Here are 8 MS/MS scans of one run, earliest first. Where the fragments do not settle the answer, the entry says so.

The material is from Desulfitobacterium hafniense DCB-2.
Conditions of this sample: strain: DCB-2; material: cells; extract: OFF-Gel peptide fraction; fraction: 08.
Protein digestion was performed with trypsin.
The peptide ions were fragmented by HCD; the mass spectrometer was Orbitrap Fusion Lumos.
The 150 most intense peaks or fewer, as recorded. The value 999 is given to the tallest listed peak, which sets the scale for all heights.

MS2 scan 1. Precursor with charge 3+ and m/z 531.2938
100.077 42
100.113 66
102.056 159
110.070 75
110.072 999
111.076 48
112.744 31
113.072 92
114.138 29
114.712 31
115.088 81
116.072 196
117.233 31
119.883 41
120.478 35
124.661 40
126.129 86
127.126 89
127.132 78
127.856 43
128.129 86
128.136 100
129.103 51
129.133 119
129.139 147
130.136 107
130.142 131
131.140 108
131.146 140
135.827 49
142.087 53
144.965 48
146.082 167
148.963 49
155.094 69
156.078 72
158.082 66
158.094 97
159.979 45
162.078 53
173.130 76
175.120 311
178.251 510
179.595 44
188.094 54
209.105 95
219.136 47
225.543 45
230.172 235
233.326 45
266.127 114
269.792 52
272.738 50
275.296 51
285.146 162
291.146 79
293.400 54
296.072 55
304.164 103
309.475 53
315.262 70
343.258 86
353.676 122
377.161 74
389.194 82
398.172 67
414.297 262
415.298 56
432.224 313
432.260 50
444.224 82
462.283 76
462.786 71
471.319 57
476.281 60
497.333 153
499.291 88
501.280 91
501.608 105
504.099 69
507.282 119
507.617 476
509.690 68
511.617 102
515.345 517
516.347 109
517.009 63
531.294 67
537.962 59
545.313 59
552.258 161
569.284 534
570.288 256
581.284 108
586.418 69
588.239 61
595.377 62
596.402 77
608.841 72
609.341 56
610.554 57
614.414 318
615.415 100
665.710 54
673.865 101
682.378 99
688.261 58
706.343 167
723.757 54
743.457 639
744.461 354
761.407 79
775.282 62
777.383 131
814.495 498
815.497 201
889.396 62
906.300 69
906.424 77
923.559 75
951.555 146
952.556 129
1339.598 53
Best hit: (tmt)-IDELIAHHQER selected as M+2
ID confidence: probable, 90%
Close rivals: none
Calculated monoisotopic mass: 1588.8524 Da
Protein: Beta-lactamase domain protein (Dhaf_1013, B8FYI6)
Organism: Desulfitobacterium hafniense
Precursor neutral mass: 1590.860 Da (M+2 peak)
Residues the ladder does not order: D2-I5
Interpreted peaks:
102.056	imm. E
110.072	imm. H
111.076	imm. H iso1
126.129	reporter ion
127.126	reporter ion
127.132	reporter ion
128.129	reporter ion
128.136	reporter ion
129.133	reporter ion
129.139	reporter ion
130.136	reporter ion
130.142	reporter ion
131.140	reporter ion
131.146	reporter ion
158.094	y1-NH3
175.120	y1
230.172	intact tag
285.146	y4 2+
304.164	y2
315.262	a1
343.258	b1
353.676	y5 2+
389.194	y6 2+
432.224	y3
552.258	y4-NH3
569.284	y4
570.288	y4 iso1
706.343	y5
777.383	y6

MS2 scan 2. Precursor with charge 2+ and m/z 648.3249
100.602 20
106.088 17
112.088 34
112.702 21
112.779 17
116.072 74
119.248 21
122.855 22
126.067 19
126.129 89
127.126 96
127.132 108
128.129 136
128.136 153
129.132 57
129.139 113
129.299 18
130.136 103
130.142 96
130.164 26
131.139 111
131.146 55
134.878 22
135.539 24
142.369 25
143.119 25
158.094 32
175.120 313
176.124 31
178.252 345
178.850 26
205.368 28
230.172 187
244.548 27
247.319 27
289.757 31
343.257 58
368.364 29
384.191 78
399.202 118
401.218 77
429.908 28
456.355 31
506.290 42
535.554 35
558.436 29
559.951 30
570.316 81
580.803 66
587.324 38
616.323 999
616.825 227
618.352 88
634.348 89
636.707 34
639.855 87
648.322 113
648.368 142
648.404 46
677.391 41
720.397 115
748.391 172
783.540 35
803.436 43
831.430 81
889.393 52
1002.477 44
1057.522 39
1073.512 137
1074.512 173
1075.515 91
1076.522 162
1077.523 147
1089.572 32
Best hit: (tmt)-LM(diox)QNM(ox)PER
ID confidence: probable, 90%
Close rivals: none
Calculated monoisotopic mass: 1294.6212 Da
Protein: Large ribosomal subunit protein uL13 (rplM, B8FW04)
Organism: Desulfitobacterium hafniense
Precursor neutral mass: 1294.635 Da
Residues the ladder does not order: P6-E7
Interpreted peaks:
112.088	imm. R-NH3
126.129	reporter ion
127.126	reporter ion
127.132	reporter ion
128.129	reporter ion
128.136	reporter ion
129.132	reporter ion
129.139	reporter ion
130.136	reporter ion
130.142	reporter ion
131.139	reporter ion
131.146	reporter ion
158.094	y1-NH3
175.120	y1
176.124	y1 iso1
230.172	intact tag
343.257	b1
384.191	y3-NH3
401.218	y3
506.290	b2
616.323	p-CH4SO 2+
616.825	p-CH4SO 2+ iso1
634.348	b3
648.322	p 2+
720.397	a4
748.391	b4
831.430	b5-CH4SO
889.393	y7-CH4SO
1057.522	b7-CH4SO

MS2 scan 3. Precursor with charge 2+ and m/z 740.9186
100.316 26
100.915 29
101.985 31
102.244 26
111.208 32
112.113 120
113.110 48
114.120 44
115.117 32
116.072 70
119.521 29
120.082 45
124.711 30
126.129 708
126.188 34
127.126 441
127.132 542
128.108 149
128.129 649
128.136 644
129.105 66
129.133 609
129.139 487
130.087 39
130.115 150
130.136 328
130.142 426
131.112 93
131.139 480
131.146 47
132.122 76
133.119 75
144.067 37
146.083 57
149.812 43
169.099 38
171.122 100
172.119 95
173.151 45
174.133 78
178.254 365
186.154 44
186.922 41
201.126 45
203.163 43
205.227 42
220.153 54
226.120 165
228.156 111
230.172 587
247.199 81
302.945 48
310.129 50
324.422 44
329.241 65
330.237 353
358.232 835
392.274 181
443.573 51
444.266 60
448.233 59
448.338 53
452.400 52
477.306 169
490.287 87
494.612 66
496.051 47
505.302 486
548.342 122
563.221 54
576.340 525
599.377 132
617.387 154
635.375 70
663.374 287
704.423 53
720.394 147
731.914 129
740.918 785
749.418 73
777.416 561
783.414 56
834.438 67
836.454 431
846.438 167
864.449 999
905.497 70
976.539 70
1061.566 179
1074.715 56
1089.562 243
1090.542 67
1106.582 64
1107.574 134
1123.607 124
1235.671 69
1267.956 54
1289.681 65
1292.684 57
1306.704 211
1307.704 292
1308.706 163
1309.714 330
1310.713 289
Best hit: (tmt)-QFASGGSP(ox)QK(tmt)
ID confidence: favoured, 75%
Close rivals: none
Precursor neutral mass: 1479.823 Da
Interpreted peaks:
120.082	imm. F
126.129	reporter ion
127.126	reporter ion
127.132	reporter ion
128.129	reporter ion
128.136	reporter ion
129.133	reporter ion
129.139	reporter ion
130.136	reporter ion
130.142	reporter ion
131.139	reporter ion
131.146	reporter ion
230.172	intact tag
330.237	a1
358.232	b1
477.306	a2
505.302	b2
548.342	a3
576.340	b3
599.377	y3-H2O
617.387	y3
635.375	a4
663.374	b4
704.423	y4
720.394	b5
731.914	p-H2O 2+
740.918	p 2+
749.418	a6
777.416	b6
836.454	a7
846.438	b7-H2O
864.449	b7
905.497	y7
976.539	y8
1106.582	y9-NH3
1123.607	y9

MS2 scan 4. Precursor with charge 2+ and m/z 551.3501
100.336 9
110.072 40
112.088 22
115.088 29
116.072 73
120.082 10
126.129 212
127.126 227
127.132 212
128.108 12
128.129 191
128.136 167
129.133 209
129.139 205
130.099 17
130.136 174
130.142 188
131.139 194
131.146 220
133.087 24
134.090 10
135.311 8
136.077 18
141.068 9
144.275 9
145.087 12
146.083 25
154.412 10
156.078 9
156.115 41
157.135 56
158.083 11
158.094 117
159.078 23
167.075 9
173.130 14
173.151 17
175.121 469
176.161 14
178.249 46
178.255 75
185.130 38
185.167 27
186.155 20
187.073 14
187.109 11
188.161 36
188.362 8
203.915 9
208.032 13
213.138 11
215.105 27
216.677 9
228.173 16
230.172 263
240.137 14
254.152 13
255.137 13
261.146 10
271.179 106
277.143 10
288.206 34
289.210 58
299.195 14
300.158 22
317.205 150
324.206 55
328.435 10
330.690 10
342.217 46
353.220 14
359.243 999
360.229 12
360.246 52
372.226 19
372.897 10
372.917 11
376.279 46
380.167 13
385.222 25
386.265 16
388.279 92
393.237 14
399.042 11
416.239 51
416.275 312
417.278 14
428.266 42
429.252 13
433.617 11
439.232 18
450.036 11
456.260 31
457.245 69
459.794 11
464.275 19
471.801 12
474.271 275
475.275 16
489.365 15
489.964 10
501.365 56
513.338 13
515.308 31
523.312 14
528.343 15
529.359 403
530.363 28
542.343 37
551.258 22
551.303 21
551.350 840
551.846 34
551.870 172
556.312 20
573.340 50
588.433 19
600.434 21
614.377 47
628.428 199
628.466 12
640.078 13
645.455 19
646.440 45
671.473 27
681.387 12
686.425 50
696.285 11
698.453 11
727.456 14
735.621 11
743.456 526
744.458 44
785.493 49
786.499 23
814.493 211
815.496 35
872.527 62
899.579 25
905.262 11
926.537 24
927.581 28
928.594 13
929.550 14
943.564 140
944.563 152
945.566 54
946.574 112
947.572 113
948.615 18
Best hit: (tmt)-SVIVN(deam)ALR
ID confidence: secure, 99%
Close rivals: none
Calculated monoisotopic mass: 1100.6756 Da
Protein: Global transcriptional regulator CodY (codY, B8FRG7)
Organism: Desulfitobacterium hafniense
Precursor neutral mass: 1100.686 Da
Residues the ladder does not order: none
Interpreted peaks:
112.088	imm. R-NH3
126.129	reporter ion
127.126	reporter ion
127.132	reporter ion
128.129	reporter ion
128.136	reporter ion
129.133	reporter ion
129.139	reporter ion
130.136	reporter ion
130.142	reporter ion
131.139	reporter ion
131.146	reporter ion
157.135	internal AL-CO
158.094	y1-NH3
159.078	internal N(deam)A-CO
175.121	y1
185.130	internal AL
187.073	internal N(deam)A
187.109	internal VN(deam)-CO
215.105	internal VN(deam)
230.172	intact tag
271.179	y2-NH3
288.206	y2
289.210	a1
300.158	internal N(deam)AL
317.205	b1
342.217	y3-NH3
359.243	y3
360.246	y3 iso1
388.279	a2
416.275	b2
417.278	b2 iso1
456.260	y4-H2O
457.245	y4-NH3
474.271	y4
475.275	y4 iso1
501.365	a3
529.359	b3
530.363	b3 iso1
542.343	p-H2O 2+
551.350	p 2+
556.312	y5-NH3
573.340	y5
600.434	a4
628.428	b4
686.425	y6
743.456	b5
744.458	b5 iso1
785.493	y7
786.499	a6
814.493	b6
815.496	b6 iso1
899.579	a7
927.581	b7

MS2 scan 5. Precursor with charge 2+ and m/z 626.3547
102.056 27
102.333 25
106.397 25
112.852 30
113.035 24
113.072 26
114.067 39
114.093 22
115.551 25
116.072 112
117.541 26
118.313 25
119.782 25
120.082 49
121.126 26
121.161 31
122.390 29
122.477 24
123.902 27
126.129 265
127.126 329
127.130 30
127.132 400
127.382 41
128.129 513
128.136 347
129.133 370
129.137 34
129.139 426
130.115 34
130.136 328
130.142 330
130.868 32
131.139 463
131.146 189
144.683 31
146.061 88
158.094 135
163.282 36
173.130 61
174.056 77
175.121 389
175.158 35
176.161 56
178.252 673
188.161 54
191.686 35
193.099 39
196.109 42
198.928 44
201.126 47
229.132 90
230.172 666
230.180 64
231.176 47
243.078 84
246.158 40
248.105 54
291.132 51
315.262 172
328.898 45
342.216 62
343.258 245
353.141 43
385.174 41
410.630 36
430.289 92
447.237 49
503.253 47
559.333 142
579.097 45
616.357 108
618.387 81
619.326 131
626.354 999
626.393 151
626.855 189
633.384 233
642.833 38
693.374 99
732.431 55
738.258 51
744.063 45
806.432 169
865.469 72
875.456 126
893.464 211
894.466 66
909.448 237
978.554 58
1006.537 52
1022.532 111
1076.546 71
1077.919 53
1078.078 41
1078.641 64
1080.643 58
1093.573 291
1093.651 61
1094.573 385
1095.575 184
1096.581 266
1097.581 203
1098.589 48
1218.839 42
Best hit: (tmt)-LSEGW(kyn)SLAR
ID confidence: probable, 90%
Close rivals: none
Calculated monoisotopic mass: 1250.6822 Da
Protein: Transcription antitermination protein NusB (nusB, B8FQ61)
Organism: Desulfitobacterium hafniense
Precursor neutral mass: 1250.695 Da
Residues the ladder does not order: none
Interpreted peaks:
102.056	imm. E
126.129	reporter ion
127.126	reporter ion
127.130	reporter ion
127.132	reporter ion
128.129	reporter ion
128.136	reporter ion
129.133	reporter ion
129.137	reporter ion
129.139	reporter ion
130.136	reporter ion
130.142	reporter ion
131.139	reporter ion
131.146	reporter ion
158.094	y1-NH3
175.121	y1
229.132	y2-NH3
230.172	intact tag
231.176	intact tag iso1
246.158	y2
315.262	a1
342.216	y3-NH3
343.258	b1
430.289	b2
559.333	b3
616.357	b4
619.326	y5-NH3
626.354	p 2+
626.855	p 2+ iso1
693.374	y6
806.432	b5
865.469	a6
875.456	b6-H2O
893.464	b6
894.466	b6 iso1
909.448	y8

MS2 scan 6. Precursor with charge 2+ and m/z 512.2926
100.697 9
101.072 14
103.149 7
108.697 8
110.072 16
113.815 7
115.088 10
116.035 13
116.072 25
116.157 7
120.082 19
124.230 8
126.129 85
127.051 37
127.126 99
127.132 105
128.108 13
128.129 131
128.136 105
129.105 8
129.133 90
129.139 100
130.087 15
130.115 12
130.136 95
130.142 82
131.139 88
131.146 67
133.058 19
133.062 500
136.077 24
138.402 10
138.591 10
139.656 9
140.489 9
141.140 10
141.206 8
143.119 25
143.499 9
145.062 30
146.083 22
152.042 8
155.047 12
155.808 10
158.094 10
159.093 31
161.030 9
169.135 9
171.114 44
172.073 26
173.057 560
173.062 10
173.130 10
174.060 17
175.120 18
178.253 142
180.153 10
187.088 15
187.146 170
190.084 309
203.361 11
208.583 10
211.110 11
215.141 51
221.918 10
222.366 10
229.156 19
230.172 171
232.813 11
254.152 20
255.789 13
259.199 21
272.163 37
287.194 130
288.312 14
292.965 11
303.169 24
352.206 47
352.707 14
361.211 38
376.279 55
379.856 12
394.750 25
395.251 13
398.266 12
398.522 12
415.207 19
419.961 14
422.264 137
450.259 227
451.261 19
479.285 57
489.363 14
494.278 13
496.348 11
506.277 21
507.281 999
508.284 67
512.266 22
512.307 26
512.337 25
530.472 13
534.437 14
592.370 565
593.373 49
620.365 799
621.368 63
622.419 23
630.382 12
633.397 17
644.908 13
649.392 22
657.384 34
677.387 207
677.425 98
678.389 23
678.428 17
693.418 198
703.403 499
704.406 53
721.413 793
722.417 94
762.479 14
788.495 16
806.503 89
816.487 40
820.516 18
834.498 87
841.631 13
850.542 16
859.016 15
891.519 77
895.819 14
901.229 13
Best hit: (tmt)-GYGITLGN
ID confidence: secure, 99%
Close rivals: none
Calculated monoisotopic mass: 1022.5600 Da
Protein: DNA-directed RNA polymerase subunit alpha (rpoA, B8G1Z4)
Organism: Desulfitobacterium hafniense
Precursor neutral mass: 1022.571 Da
Residues the ladder does not order: none
Interpreted peaks:
116.035	y1-NH3
126.129	reporter ion
127.126	reporter ion
127.132	reporter ion
128.129	reporter ion
128.136	reporter ion
129.133	reporter ion
129.139	reporter ion
130.136	reporter ion
130.142	reporter ion
131.139	reporter ion
131.146	reporter ion
133.062	y1
136.077	imm. Y
143.119	internal GI-CO
171.114	internal GI
172.073	y2-H2O
173.057	y2-NH3
174.060	y2-NH3 iso1
187.146	internal IT-CO
190.084	y2
215.141	internal IT
230.172	intact tag
254.152	internal GIT-H2O
259.199	a1
272.163	internal GIT
287.194	b1
303.169	y3
422.264	a2
450.259	b2
451.261	b2 iso1
479.285	a3
507.281	b3
508.284	b3 iso1
592.370	a4
593.373	a4 iso1
620.365	b4
621.368	b4 iso1
693.418	a5
703.403	b5-H2O
704.406	b5-H2O iso1
721.413	b5
722.417	b5 iso1
806.503	a6
816.487	b6-H2O
834.498	b6
891.519	b7

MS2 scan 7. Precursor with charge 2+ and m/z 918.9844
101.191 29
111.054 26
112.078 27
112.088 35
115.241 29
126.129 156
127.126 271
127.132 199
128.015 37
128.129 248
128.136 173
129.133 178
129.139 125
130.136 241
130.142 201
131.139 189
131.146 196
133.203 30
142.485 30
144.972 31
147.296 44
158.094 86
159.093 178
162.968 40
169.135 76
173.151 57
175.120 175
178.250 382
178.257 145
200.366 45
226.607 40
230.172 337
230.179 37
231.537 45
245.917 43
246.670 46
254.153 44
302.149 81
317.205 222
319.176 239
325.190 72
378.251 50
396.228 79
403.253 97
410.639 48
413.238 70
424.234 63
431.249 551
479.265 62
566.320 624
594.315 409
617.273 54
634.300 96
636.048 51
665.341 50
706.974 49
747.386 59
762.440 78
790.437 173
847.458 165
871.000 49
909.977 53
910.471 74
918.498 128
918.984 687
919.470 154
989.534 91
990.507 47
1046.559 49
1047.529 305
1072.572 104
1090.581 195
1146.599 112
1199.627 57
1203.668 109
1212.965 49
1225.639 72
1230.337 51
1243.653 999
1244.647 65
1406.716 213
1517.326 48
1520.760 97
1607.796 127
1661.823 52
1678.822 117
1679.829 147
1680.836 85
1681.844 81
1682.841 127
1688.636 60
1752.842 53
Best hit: (tmt)-SNYPVGAATLWESGR
ID confidence: secure, 99%
Close rivals: none
Calculated monoisotopic mass: 1835.9369 Da
Protein: Cytidine deaminase (Dhaf_4276, B8FUL1)
Organism: Desulfitobacterium hafniense
Precursor neutral mass: 1835.954 Da
Residues the ladder does not order: W11-E12, S13-G14
Interpreted peaks:
112.088	imm. R-NH3
126.129	reporter ion
127.126	reporter ion
127.132	reporter ion
128.129	reporter ion
128.136	reporter ion
129.133	reporter ion
129.139	reporter ion
130.136	reporter ion
130.142	reporter ion
131.139	reporter ion
131.146	reporter ion
158.094	y1-NH3
159.093	imm. W
175.120	y1
230.172	intact tag
254.153	internal PVG
302.149	y3-NH3
317.205	b1
319.176	y3
325.190	internal PVGA
396.228	internal PVGAA
403.253	a2
413.238	b2-H2O
431.249	b2
566.320	a3
594.315	b3
617.273	y5-NH3
634.300	y5
747.386	y6
762.440	a5
790.437	b5
847.458	b6
909.977	p-H2O 2+
910.471	p-NH3 2+
918.984	p 2+
989.534	b8
990.507	y9
1047.529	y10
1072.572	b9-H2O
1090.581	b9
1146.599	y11
1203.668	b10
1225.639	y12-H2O
1243.653	y12
1244.647	y12 iso1
1406.716	y13
1520.760	y14

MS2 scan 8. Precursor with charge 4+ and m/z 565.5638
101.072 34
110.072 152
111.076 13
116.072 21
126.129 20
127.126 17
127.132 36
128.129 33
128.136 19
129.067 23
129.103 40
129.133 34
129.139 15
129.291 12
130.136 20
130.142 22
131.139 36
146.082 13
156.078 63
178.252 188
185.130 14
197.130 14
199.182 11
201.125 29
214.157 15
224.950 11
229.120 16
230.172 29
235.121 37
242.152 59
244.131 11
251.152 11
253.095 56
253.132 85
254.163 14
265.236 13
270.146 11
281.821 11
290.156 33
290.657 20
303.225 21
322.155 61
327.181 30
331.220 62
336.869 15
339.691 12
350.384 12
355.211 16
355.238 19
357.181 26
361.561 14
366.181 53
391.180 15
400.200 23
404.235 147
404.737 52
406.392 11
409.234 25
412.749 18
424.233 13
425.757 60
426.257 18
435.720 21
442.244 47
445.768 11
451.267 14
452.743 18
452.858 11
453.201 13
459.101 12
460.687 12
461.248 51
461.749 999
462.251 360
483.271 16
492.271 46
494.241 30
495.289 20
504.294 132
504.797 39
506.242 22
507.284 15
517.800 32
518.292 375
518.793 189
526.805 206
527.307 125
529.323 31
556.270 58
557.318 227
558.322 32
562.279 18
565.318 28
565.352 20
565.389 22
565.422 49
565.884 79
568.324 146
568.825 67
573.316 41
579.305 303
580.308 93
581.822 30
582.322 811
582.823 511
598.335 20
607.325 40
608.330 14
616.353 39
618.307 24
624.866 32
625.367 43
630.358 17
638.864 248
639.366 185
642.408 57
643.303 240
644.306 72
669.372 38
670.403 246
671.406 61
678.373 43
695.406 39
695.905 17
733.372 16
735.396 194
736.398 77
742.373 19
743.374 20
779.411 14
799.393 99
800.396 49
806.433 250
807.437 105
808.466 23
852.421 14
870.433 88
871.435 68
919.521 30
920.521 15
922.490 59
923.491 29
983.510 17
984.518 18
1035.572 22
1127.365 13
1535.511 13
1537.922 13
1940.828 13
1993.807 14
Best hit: (tmt)-TPELHDIQLLAGVSM(ox)RPH
ID confidence: secure, 99%
Close rivals: none
Calculated monoisotopic mass: 2258.2044 Da
Protein: Probable butyrate:acetyl-CoA coenzyme A-transferase (Dhaf_4529, B8FWN2)
Organism: Desulfitobacterium hafniense
Precursor neutral mass: 2258.226 Da
Residues the ladder does not order: P2-E3
Interpreted peaks:
101.072	imm. Q
110.072	imm. H
111.076	imm. H iso1
126.129	reporter ion
127.126	reporter ion
127.132	reporter ion
128.129	reporter ion
128.136	reporter ion
129.067	internal AG
129.133	reporter ion
129.139	reporter ion
130.136	reporter ion
130.142	reporter ion
131.139	reporter ion
156.078	y1
185.130	internal LA
201.125	internal DI-CO
214.157	internal IQ-CO
229.120	internal DI
230.172	intact tag
235.121	y2-H2O
242.152	internal IQ
244.131	internal GVS
251.152	internal LH
253.095	internal HD
253.132	y2
254.163	internal RP
290.156	y5-CH4SO 2+
290.657	y5-CH4SO 2+ iso1
303.225	a1
322.155	y5 2+
331.220	b1
355.238	internal IQL
357.181	internal DIQ
366.181	internal LHD
391.180	internal SM(ox)R
400.200	y7 2+
404.235	b5 2+
404.737	b5 2+ iso1
409.234	y3
435.720	y8 2+
452.743	b6-H2O 2+
461.749	b6 2+
462.251	b6 2+ iso1
492.271	y4-CH4SO
494.241	internal HDIQ
518.292	b7 2+
518.793	b7 2+ iso1
529.323	a3
556.270	y4
557.318	b3
558.322	b3 iso1
573.316	b8-H2O 2+
579.305	y5-CH4SO
580.308	y5-CH4SO iso1
582.322	b8 2+
582.823	b8 2+ iso1
638.864	b9 2+
639.366	b9 2+ iso1
642.408	a4
643.303	y5
644.306	y5 iso1
669.372	y12 2+
670.403	b4
671.406	b4 iso1
678.373	y6-CH4SO
695.406	b10 2+
695.905	b10 2+ iso1
735.396	y7-CH4SO
736.398	y7-CH4SO iso1
742.373	y6
799.393	y7
800.396	y7 iso1
806.433	y8-CH4SO
807.437	y8-CH4SO iso1
852.421	y8-H2O
870.433	y8
871.435	y8 iso1
919.521	y9-CH4SO
920.521	y9-CH4SO iso1
922.490	b6
923.491	b6 iso1
983.510	y9
984.518	y9 iso1
1035.572	b7